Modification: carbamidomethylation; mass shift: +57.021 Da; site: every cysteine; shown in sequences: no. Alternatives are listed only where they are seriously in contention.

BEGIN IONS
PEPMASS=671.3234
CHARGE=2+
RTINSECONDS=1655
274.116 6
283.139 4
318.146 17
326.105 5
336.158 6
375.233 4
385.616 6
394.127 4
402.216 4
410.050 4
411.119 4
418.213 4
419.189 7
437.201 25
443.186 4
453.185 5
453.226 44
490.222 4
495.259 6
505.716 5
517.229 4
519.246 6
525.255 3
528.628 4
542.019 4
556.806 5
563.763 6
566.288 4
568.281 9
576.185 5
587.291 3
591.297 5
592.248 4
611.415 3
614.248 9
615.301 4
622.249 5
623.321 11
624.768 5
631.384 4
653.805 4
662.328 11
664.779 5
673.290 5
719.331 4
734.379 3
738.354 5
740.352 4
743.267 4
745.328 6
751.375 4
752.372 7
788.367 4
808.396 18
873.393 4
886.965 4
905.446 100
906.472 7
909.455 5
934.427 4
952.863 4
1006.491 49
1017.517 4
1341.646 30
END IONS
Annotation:
283.139 int(PGQ)
318.146 b3-H2O
336.158 b3
419.189 b4-H2O
437.201 b4
453.226 y8++
566.288 y4
568.281 y10-H2O++
623.321 y5
662.328 parent-H2O++
719.331 b7
751.375 y6
808.396 y7
905.446 y8
1006.491 y9
1341.646 parent
Peptide call: TSFTPGQGLYDR, 0.99
Calculated monoisotopic mass: 1340.6361 Da; Precursor mass error: -2.9 ppm; Matched intensity: 60%; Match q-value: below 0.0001; Source protein: TonB-dependent receptor (CCNA_03444, A0A0H3CDA5); Position in protein: 435-446; Cleavage: one end was not made by the enzyme

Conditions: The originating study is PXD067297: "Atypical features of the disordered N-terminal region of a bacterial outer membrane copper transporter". The biological material was derived from Caulobacter vibrioides NA1000. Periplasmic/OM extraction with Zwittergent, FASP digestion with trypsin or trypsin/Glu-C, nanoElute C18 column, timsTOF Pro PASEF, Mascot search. Sample details: strain: NA1000; medium: PYE. enzyme=trypsin. Mass spectrometer used: timsTOF Pro.